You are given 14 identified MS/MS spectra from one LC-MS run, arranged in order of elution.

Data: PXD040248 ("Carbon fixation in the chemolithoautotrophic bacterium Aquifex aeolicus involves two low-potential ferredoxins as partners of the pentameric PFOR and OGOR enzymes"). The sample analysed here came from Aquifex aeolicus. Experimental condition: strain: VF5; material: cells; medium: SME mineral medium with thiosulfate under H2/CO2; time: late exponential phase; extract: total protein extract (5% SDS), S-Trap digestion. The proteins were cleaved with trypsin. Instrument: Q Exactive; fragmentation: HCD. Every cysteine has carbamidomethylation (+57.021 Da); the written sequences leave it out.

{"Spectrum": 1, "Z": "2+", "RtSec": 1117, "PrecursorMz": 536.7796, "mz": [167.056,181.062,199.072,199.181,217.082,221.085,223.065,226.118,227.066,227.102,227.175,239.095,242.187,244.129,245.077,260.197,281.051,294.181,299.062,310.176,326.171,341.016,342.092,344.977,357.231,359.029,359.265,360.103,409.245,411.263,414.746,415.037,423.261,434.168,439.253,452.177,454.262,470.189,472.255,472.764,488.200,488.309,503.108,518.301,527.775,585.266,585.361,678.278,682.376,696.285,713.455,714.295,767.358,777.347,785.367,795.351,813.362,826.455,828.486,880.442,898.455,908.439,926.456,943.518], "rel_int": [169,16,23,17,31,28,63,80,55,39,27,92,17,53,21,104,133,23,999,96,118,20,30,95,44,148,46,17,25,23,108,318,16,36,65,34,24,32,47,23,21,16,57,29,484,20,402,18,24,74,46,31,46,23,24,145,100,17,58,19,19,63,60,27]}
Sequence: EDDKPEVIK
Confidence: 0.99
Theoretical neutral mass: 1071.5448 Da
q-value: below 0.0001
Source protein: Adenylate kinase (adk, O66490)
Protein positions: 151-159
Peak labels: a2 at 217.082 | b2-H2O at 227.066 | y2-H2O at 242.187 | b2 at 245.077 | y2 at 260.197 | PEV internal at 326.171 | b3-H2O at 342.092 | y6++ at 357.231 | y3 at 359.265 | b3 at 360.103 | y7++ at 414.746 | PEVI internal at 439.253 | b4-H2O at 470.189 | y8++ at 472.255 | b4 at 488.200 | y4 at 488.309 | precursor-H2O++ at 527.775 | y5 at 585.361 | b6-H2O at 696.285 | y6 at 713.455 | b6 at 714.295 | a7 at 785.367 | b7-H2O at 795.351 | b7 at 813.362 | y7 at 828.486 | a8 at 898.455 | b8-H2O at 908.439 | b8 at 926.456 | y8 at 943.518

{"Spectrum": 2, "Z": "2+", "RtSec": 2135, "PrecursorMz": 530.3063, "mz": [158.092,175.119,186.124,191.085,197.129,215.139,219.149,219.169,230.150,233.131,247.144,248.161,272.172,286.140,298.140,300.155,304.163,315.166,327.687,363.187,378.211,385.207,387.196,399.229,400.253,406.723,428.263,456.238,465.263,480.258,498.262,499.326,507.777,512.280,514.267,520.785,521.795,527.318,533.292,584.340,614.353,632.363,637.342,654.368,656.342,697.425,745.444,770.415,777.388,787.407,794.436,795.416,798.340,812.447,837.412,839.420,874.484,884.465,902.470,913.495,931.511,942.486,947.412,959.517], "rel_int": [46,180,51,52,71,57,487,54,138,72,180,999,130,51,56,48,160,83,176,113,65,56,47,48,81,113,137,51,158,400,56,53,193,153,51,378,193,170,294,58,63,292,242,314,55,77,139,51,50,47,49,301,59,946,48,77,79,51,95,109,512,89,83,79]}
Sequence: KGEIVGIDTK
Confidence: 0.99
Theoretical neutral mass: 1058.5972 Da
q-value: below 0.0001
Source protein: Periplasmic serine protease (htrA, O67436)
Protein positions: 116-125
Peak labels: b2 at 186.124 | y2-H2O at 230.150 | y2 at 248.161 | GID internal at 286.140 | b3-NH3 at 298.140 | GEI internal at 300.155 | b3 at 315.166 | y3 at 363.187 | VGID internal at 385.207 | b8++ at 406.723 | a5 at 499.326 | precursor-NH3++ at 521.795 | b5 at 527.318 | y5 at 533.292 | b6 at 584.340 | y6-H2O at 614.353 | y6 at 632.363 | b7 at 697.425 | y7 at 745.444 | b8-H2O at 794.436 | b8-NH3 at 795.416 | b8 at 812.447 | y8 at 874.484 | b9 at 913.495 | y9 at 931.511
Looks chimeric with: VFGTPERPR (2+), giving y1 at 175.119 | b2 at 247.144 | y2 at 272.172 | b3 at 304.163 | y5 at 654.368 | b7 at 787.407 | b8 at 884.465

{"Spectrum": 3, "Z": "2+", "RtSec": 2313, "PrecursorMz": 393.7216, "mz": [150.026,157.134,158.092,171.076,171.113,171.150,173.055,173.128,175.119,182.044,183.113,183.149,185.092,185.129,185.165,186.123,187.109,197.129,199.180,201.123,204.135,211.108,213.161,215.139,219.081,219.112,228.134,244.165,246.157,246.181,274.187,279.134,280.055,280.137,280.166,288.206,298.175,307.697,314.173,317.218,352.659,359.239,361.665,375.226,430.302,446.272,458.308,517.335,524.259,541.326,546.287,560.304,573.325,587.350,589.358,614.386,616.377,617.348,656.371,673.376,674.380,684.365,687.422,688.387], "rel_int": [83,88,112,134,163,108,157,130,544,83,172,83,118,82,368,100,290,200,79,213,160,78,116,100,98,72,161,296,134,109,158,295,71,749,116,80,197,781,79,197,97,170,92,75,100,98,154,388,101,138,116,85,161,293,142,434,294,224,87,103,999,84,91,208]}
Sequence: GDPSLLGK
Confidence: 0.99
Theoretical neutral mass: 785.4283 Da
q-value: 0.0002
Source protein: tRNA-2-methylthio-N(6)-dimethylallyladenosine synthase (miaB, O66638)
Protein positions: 410-417
Peak labels: b2 at 173.055 | y2-H2O at 186.123 | y2-NH3 at 187.109 | y2 at 204.135 | PSL-H2O internal at 280.166 | PSL internal at 298.175 | y6++ at 307.697 | y3 at 317.218 | y4 at 430.302 | y5 at 517.335 | y6 at 614.386
Looks chimeric with: LSEVIAR (2+), giving y1 at 175.119 | b2 at 201.123 | y2 at 246.157 | y3 at 359.239 | y4 at 458.308 | y5 at 587.350 | y6 at 674.380

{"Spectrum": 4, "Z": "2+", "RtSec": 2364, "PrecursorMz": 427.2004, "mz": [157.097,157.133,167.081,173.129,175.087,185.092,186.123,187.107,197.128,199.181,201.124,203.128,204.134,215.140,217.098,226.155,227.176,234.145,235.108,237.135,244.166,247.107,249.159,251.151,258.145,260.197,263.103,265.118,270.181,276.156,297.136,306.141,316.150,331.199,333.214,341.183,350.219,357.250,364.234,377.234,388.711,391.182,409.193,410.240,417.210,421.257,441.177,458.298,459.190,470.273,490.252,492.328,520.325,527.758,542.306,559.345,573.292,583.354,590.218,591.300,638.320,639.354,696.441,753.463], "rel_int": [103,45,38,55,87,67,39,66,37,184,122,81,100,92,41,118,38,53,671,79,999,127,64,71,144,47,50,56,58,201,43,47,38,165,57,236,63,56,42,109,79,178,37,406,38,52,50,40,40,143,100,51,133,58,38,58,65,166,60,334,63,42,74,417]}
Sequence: DFTVDEK
Confidence: 0.95
Theoretical neutral mass: 852.3865 Da
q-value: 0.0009
Source protein: Protein translocase subunit SecA (secA, O67718)
Protein positions: 312-318
Peak labels: a2 at 235.108 | y2-H2O at 258.145 | b2 at 263.103 | y2 at 276.156 | TVD internal at 316.150 | y3 at 391.182 | y4 at 490.252 | y5-H2O at 573.292 | y5 at 591.300
Looks chimeric with: VGLLHVSK (2+), giving b2 at 157.097 | y2 at 234.145 | b3 at 270.181 | y3 at 333.214 | y4 at 470.273 | b5 at 520.325 | y5 at 583.354 | y6 at 696.441 | y7 at 753.463

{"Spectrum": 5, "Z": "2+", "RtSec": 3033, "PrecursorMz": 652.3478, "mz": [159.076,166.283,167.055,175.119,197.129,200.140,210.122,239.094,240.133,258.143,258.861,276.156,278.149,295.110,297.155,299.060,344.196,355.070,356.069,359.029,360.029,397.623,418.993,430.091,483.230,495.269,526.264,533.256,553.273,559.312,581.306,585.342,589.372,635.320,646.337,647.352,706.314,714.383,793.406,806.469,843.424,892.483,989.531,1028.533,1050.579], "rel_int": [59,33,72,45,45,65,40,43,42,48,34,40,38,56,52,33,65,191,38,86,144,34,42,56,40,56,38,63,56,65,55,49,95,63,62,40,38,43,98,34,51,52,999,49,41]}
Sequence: DAKPVFIQEEK
Confidence: 0.99
Theoretical neutral mass: 1302.6820 Da
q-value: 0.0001
Source protein: Proteinase IV (sppA, O67855)
Protein positions: 244-254
Peak labels: a2 at 159.076 | PV internal at 197.129 | AK internal at 200.140 | y2-H2O at 258.143 | y2 at 276.156 | b3-H2O at 297.155 | PVF internal at 344.196 | y8++ at 495.269 | y4 at 533.256 | y9++ at 559.312 | PVFIQ internal at 585.342 | y5 at 646.337 | PVFIQE internal at 714.383 | y6 at 793.406 | y7 at 892.483 | y8 at 989.531 | b9 at 1028.533

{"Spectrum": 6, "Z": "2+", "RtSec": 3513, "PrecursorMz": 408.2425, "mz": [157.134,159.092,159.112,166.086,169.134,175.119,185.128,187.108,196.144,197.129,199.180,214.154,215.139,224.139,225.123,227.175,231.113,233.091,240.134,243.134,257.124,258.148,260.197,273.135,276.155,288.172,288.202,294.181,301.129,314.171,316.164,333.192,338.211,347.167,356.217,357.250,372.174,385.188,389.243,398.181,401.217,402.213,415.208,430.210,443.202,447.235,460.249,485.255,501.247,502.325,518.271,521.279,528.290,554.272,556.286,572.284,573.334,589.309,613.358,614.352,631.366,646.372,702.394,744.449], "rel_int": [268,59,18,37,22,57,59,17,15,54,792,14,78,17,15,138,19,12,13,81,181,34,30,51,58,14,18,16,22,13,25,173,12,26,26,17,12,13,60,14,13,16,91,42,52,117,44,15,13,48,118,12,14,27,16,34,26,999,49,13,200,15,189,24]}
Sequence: LIAANWK
Confidence: 0.99
Theoretical neutral mass: 814.4701 Da
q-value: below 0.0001
Source protein: Triosephosphate isomerase (tpiA, O66686)
Protein positions: 4-10
Peak labels: IA-CO internal at 157.134 | Imm-W at 159.092 | IA internal at 185.128 | a2 at 199.180 | b2 at 227.175 | AAN internal at 257.124 | NW-CO internal at 273.135 | NW internal at 301.129 | y2-NH3 at 316.164 | y2 at 333.192 | y3-NH3 at 430.210 | AANW internal at 443.202 | y3 at 447.235 | y4-NH3 at 501.247 | y4 at 518.271 | y5-NH3 at 572.284 | y5 at 589.309 | y6 at 702.394

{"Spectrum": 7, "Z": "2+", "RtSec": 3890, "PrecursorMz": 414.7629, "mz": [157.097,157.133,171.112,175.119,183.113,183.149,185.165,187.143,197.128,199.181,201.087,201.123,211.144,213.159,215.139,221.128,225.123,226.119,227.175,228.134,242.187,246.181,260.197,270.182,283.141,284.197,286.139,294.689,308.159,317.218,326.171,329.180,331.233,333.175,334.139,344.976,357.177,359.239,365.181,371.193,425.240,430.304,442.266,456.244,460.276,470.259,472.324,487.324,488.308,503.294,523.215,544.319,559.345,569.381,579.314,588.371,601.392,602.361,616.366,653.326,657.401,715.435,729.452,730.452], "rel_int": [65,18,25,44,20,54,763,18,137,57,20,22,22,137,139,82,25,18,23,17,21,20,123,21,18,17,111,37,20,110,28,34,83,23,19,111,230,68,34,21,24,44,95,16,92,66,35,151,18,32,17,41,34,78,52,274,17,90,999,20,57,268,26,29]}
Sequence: LVGVEALK
Confidence: 0.99
Theoretical neutral mass: 827.5117 Da
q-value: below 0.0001
Source protein: Thiamine-phosphate synthase 1 (thiE1, O66833)
Protein positions: 140-147
Peak labels: VG internal at 157.097 | a2 at 185.165 | EA internal at 201.087 | b2 at 213.159 | a3 at 242.187 | y2 at 260.197 | b3 at 270.182 | GVE internal at 286.139 | y3 at 331.233 | GVEA internal at 357.177 | y4-H2O at 442.266 | y4 at 460.276 | y5 at 559.345 | y6 at 616.366 | y7 at 715.435
Looks chimeric with: EITGLGLK (2+), giving y3 at 317.218 | y4 at 430.304 | y5 at 487.324 | y6 at 588.371

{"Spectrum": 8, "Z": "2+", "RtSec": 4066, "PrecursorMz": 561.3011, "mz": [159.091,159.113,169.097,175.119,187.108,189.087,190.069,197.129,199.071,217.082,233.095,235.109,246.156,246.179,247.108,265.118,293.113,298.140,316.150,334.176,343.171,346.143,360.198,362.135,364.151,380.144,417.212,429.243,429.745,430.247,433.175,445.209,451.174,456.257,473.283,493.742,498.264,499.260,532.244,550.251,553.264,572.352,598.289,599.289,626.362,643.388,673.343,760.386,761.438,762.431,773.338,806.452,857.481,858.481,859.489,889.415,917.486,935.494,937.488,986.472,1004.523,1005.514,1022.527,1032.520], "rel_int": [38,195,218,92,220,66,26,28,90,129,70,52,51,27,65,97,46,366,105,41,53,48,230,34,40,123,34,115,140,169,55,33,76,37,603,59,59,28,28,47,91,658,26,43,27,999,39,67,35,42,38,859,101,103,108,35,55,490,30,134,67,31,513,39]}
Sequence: VSEYAVLNAR
Confidence: 0.99
Theoretical neutral mass: 1120.5877 Da
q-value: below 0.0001
Source protein: Probable glycine dehydrogenase (decarboxylating) subunit 2 (gcvPB, O67740)
Protein positions: 345-354
Peak labels: a2 at 159.113 | b2-H2O at 169.097 | y1 at 175.119 | b2 at 187.108 | SE-CO internal at 189.087 | SE-H2O internal at 199.071 | SE internal at 217.082 | YA internal at 235.109 | y2 at 246.156 | EY-CO internal at 265.118 | EY internal at 293.113 | b3-H2O at 298.140 | b3 at 316.150 | YAV internal at 334.176 | y3-NH3 at 343.171 | y3 at 360.198 | SEY-H2O internal at 362.135 | EYA internal at 364.151 | SEY internal at 380.144 | y4-NH3 at 456.257 | y4 at 473.283 | b5-H2O at 532.244 | b5 at 550.251 | y5 at 572.352 | y6-NH3 at 626.362 | y6 at 643.388 | y7 at 806.452 | y8-H2O at 917.486 | y8 at 935.494 | y9-H2O at 1004.523 | y9 at 1022.527

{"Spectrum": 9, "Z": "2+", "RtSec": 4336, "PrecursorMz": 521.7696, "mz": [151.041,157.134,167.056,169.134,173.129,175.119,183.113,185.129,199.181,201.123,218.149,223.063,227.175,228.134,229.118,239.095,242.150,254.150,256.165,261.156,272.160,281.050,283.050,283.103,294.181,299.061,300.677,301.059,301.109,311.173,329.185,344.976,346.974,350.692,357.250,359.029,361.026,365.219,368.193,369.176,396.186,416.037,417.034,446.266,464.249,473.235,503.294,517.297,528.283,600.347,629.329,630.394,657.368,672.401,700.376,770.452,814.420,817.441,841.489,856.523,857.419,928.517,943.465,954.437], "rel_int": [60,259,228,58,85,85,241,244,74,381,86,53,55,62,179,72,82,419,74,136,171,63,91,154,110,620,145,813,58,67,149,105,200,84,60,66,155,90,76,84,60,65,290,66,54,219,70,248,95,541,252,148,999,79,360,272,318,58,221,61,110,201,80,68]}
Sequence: VENPELWR
Confidence: 0.90
Theoretical neutral mass: 1041.5243 Da
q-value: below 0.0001
Source protein: HDOD domain-containing protein (aq_478, O66775)
Protein positions: 283-290
Peak labels: y1 at 175.119 | a2 at 201.123 | b2 at 229.118 | y5++ at 350.692 | y5 at 700.376 | y6 at 814.420 | y7 at 943.465
Looks chimeric with: LSALGPGGLTR (2+), giving b3 at 272.160 | y5 at 503.294 | y6 at 600.347 | y7 at 657.368 | y8 at 770.452 | y9 at 841.489 | y10 at 928.517

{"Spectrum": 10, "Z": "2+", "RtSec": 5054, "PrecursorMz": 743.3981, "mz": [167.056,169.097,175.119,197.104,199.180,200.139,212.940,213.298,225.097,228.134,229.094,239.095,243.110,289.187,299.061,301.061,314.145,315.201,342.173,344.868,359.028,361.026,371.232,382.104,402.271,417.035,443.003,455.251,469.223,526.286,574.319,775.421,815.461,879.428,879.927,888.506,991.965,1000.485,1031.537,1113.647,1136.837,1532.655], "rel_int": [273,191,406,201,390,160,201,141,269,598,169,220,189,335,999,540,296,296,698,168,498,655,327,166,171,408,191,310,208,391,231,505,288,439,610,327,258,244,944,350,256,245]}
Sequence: LNNLSELQAVQEK
Confidence: 0.90
Theoretical neutral mass: 1484.7835 Da
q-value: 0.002
Source protein: Uncharacterized protein aq_1186 (aq_1186, O67246)
Protein positions: 235-247
Peak labels: a2 at 200.139 | b2 at 228.134 | b3 at 342.173 | y5 at 574.319 | y7 at 815.461 | y9 at 1031.537

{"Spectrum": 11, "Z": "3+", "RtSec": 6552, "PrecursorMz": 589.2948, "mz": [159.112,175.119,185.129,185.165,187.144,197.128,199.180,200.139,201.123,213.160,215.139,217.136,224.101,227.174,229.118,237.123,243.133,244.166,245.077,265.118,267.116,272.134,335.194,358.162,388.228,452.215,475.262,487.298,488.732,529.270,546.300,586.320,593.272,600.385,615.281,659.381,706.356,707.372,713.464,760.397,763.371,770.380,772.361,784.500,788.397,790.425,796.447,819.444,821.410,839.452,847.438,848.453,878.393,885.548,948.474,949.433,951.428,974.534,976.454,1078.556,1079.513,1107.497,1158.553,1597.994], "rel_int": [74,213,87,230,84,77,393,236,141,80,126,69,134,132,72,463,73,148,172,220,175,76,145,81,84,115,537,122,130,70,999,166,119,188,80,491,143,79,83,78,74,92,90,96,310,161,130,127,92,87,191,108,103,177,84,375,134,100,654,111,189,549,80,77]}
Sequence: EIRPYEMGMLASVNR
Confidence: 0.99
Theoretical neutral mass: 1764.8651 Da
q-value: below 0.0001
Source protein: Molybdopterin molybdenumtransferase (moeA1, O66448)
Protein positions: 152-166
Peak labels: y1 at 175.119 | LA internal at 185.129 | a2 at 215.139 | b2 at 243.133 | y2-NH3 at 272.134 | y3 at 388.228 | y4 at 475.262 | b8++ at 488.732 | y5-NH3 at 529.270 | y5 at 546.300 | y6 at 659.381 | a6 at 760.397 | b6-H2O at 770.380 | b6 at 788.397 | y7 at 790.425 | y8 at 847.438 | b8 at 976.454 | b9 at 1107.497

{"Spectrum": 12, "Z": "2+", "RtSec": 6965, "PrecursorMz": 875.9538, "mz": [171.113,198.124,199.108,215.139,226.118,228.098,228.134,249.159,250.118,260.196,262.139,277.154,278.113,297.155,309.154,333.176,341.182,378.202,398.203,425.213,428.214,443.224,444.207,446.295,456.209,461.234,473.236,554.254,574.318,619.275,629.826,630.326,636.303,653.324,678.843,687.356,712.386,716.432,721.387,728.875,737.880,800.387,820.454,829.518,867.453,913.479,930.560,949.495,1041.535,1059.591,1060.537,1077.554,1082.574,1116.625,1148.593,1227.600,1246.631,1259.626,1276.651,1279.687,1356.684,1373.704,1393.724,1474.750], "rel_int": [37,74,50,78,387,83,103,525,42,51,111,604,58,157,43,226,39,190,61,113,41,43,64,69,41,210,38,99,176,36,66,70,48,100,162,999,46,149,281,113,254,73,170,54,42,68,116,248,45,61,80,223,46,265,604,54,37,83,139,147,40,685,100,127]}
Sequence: YLTPQAQEVFLQADK
Confidence: 0.99
Theoretical neutral mass: 1749.8938 Da
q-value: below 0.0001
Source protein: Uncharacterized protein aq_1800 (aq_1800, O67669)
Protein positions: 117-131
Peak labels: TP-CO internal at 171.113 | PQ-CO internal at 198.124 | TP internal at 199.108 | LT internal at 215.139 | PQ internal at 226.118 | a2 at 249.159 | y2 at 262.139 | b2 at 277.154 | PQA internal at 297.155 | y3 at 333.176 | b3 at 378.202 | TPQA internal at 398.203 | PQAQ internal at 425.213 | AQEV internal at 428.214 | y4-H2O at 443.224 | y4-NH3 at 444.207 | y4 at 461.234 | PQAQE internal at 554.254 | y5 at 574.318 | y11-H2O++ at 629.826 | y11-H2O++ M+1 at 630.326 | PQAQEV internal at 653.324 | y12-NH3++ at 678.843 | y12++ at 687.356 | y6 at 721.387 | y13-H2O++ at 728.875 | y13++ at 737.880 | y7 at 820.454 | y8 at 949.495 | y9-NH3 at 1060.537 | y9 at 1077.554 | y10 at 1148.593 | y11-NH3 at 1259.626 | y11 at 1276.651 | y12-NH3 at 1356.684 | y12 at 1373.704 | y13 at 1474.750
Looks chimeric with: ASSLNYGETIGNVSVLK (2+), giving y2 at 260.196 | y4 at 446.295 | b5 at 473.236 | y7 at 716.432 | y8 at 829.518 | y9 at 930.560 | y11 at 1116.625 | y12 at 1279.687 | y13 at 1393.724

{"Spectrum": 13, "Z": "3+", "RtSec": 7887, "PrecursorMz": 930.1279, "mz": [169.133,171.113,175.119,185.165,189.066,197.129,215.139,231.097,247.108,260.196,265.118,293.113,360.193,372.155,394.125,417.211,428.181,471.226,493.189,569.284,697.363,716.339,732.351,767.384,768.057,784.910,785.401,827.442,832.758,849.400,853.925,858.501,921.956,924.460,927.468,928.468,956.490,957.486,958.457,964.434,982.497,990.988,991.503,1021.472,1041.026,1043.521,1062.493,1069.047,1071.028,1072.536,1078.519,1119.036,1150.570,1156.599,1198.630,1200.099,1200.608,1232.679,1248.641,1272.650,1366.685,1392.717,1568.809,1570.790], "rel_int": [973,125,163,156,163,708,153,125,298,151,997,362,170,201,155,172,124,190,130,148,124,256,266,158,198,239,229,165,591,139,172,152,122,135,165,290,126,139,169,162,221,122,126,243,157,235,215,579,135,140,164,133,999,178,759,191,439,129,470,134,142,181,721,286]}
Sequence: EYPVYGVQFHPESVLSEHGMEILK
Confidence: 0.99
Theoretical neutral mass: 2787.3578 Da
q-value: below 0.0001
Source protein: Anthranilate synthase component II (trpG, O66825)
Protein positions: 160-183
Peak labels: y2 at 260.196 | a2 at 265.118 | b2 at 293.113 | YPV internal at 360.193 | b3-H2O at 372.155 | PVYG internal at 417.211 | b4-H2O at 471.226 | y14++ at 784.910 | y7 at 827.442 | y22+++ at 832.758 | precursor-NH3+++ at 924.460 | y8 at 956.490 | y8 M+1 at 957.486 | y17-NH3++ at 982.497 | y17++ at 990.988 | y9 at 1043.521 | y19++ at 1069.047 | b19++ at 1078.519 | y20++ at 1150.570 | y10 at 1156.599 | y21++ at 1200.099 | y21++ M+1 at 1200.608 | y22++ at 1248.641 | y14 at 1568.809

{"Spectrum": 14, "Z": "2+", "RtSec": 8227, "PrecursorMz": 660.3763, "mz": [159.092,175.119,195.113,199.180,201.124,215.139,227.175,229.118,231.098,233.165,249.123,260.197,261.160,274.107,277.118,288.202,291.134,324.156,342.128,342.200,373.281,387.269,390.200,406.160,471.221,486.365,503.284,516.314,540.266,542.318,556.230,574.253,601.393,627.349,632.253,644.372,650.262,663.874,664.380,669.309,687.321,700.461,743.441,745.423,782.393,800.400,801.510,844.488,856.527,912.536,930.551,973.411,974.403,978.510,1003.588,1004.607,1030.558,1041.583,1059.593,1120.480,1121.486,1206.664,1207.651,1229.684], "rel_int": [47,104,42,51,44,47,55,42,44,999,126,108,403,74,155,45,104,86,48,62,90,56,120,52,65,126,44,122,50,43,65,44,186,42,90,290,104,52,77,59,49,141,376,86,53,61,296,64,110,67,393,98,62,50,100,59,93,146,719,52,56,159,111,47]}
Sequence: LFEETVDLLLK
Confidence: 0.99
Theoretical neutral mass: 1318.7384 Da
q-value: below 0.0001
Source protein: ATP phosphoribosyltransferase (hisG, O67543)
Protein positions: 11-21
Peak labels: LL-CO internal at 199.180 | TV internal at 201.124 | LL internal at 227.175 | DL internal at 229.118 | ET internal at 231.098 | a2 at 233.165 | FE-CO internal at 249.123 | y2 at 260.197 | b2 at 261.160 | FE internal at 277.118 | DLL internal at 342.200 | y3 at 373.281 | b3 at 390.200 | FEE internal at 406.160 | y4 at 486.365 | y5 at 601.393 | y6 at 700.461 | y7 at 801.510 | y8-H2O at 912.536 | y8 at 930.551 | y9-H2O at 1041.583 | y9 at 1059.593 | y10 at 1206.664
Looks chimeric with: VGGGM[Oxidation]TMPPEFIVQEVLR (3+), giving y1 at 175.119 | y2 at 288.202 | y3 at 387.269 | y4 at 516.314 | y5 at 644.372 | b7 at 650.262 | y6 at 743.441 | y7 at 856.527 | b10 at 973.411 | y8 at 1003.588 | b11 at 1120.480 | y10 at 1229.684